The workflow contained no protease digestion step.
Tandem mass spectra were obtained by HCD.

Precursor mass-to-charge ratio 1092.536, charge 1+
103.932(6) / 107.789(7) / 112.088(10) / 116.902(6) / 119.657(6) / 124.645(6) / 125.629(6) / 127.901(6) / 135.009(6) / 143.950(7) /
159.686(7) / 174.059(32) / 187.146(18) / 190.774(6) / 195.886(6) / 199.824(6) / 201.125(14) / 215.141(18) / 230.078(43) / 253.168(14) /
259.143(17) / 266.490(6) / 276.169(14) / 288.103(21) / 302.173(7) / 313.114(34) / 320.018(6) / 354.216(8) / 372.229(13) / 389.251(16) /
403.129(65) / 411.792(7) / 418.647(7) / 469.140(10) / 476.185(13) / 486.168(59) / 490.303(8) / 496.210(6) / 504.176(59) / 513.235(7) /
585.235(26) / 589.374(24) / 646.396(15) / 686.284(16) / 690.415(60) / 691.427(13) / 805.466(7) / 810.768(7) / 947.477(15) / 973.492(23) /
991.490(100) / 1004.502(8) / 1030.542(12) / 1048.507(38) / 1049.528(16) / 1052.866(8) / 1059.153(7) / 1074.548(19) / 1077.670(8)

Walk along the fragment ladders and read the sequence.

In neutral form, the 1+ precursor at m/z 1092.536 has a mass of 1091.529 Da.

The y-ion series, read from the C-terminus, with a start of 19.018 (water plus a proton):
y2 276.169: +257.151 = perhaps E + K, or R + T (order unknown)
y3 389.251: +113.082 = L/I
y4 490.303: +101.052 = T
y5 589.374: +99.071 = V
y6 690.415: +101.041 = T
Mass difference, last y ion to MH+: 402.12 = an unassigned stretch

b series, read from the N-terminus, beginning at a proton (1.007):
b1 174.059: +173.052 = M with the terminal +42.01
b2 288.103: +114.044 = N
b3 403.129: +115.026 = D
b4 504.176: +101.047 = T
b? 973.492: +469.316 = an unassigned stretch
Gap between the last b ion and the whole peptide (MH+, less water): 101.03 = T

Given the precursor mass, the b ion at 973.492 and the y ion at 276.169 break bonds that are 156.12 apart: R

Record: peptide [Acetyl]-MNDTVTIRT, matched; mass 1091.528 Da, calculated. Caveat: nothing in these steps tells L from I.

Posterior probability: 99%
Peak assignments: 403.129 (b(3)) | 690.415 (y(6)) | 504.176 (b(4)) | 486.168 (b(4)-18) | 230.078 (int ND) | 174.059 (b(1)) | 585.235 (b(5)-18) | 589.374 (y(5)) | 973.492 (b(8)) | 288.103 (b(2)) | 1074.548 (precursor-18) | 187.146 (int TI-28) | 215.141 (int TI) | 389.251 (y(3)) | 686.284 (b(6)-18) | 201.125 (int TV) | 276.169 (y(2)) | 476.185 (a(4)) | 112.088 (R-17 immonium) | 490.303 (y(4)) | 302.173 (int TVT)